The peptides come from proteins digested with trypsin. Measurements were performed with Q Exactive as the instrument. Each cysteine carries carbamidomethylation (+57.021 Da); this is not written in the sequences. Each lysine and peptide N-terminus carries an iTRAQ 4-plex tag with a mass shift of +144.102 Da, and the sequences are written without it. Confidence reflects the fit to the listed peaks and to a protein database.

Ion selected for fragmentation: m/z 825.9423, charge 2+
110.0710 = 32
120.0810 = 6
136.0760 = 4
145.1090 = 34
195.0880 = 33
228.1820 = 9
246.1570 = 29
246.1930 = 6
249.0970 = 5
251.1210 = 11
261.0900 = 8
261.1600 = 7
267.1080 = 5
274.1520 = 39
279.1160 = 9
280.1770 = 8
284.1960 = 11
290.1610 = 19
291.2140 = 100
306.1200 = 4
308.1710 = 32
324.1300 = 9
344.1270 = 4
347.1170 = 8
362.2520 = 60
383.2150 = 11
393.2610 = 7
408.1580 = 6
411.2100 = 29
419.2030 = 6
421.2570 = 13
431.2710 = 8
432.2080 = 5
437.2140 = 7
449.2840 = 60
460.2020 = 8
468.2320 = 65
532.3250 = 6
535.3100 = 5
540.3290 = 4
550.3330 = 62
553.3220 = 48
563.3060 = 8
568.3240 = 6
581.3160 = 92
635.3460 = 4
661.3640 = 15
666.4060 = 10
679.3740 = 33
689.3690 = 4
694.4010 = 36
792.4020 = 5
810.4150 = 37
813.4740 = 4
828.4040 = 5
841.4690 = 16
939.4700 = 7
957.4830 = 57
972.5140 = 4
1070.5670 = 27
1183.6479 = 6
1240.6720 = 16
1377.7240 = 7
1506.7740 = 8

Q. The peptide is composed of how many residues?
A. The peptide has 12 residues.

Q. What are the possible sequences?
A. EHGLIFMETSAK
Confidence: 99%
Runners-up: none

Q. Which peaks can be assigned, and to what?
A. 291.2140 y1+, 362.2520 y2+, 449.2840 y3+, 550.3330 y4+, 679.3740 y5+, 810.4150 y6+, 957.4830 y7+, 1070.5670 y8+, 1183.6479 y9+, 1240.6720 y10+, 1377.7240 y11+, 689.3690 y11++, 274.1520 b1+, 411.2100 b2+, 468.2320 b3+, 581.3160 b4+, 694.4010 b5+, 841.4690 b6+, 972.5140 b7+, 431.2710 y3-H2O+, 532.3250 y4-H2O+, 661.3640 y5-H2O+, 792.4020 y6-H2O+, 939.4700 y7-H2O+, 563.3060 b4-H2O+, 246.1570 a1+, 383.2150 a2+, 553.3220 a4+, 666.4060 a5+, 813.4740 a6+, 195.0880 internal HG, 251.1210 internal FM-CO, 261.0900 internal ME, 261.1600 internal IF, 279.1160 internal FM, 284.1960 internal GLI, 308.1710 internal HGL, 408.1580 internal FME, 421.2570 internal HGLI, 110.0710 H immonium, 120.0810 F immonium, 145.1090 whole tag

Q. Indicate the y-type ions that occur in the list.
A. y1, y2, y3, y4, y5, y6, y7, y8, y9, y10 and y11.

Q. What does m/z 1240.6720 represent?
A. mz=1240.6720; ion=y10+; description=the last 10 residues (GLIFMETSAK), charge 1+

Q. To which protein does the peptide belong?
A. Ras-related protein Rab-2A (Rab2a, P53994), residues 140 to 151 (not unique: other genes encoding it, 1).

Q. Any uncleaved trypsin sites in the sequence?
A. No.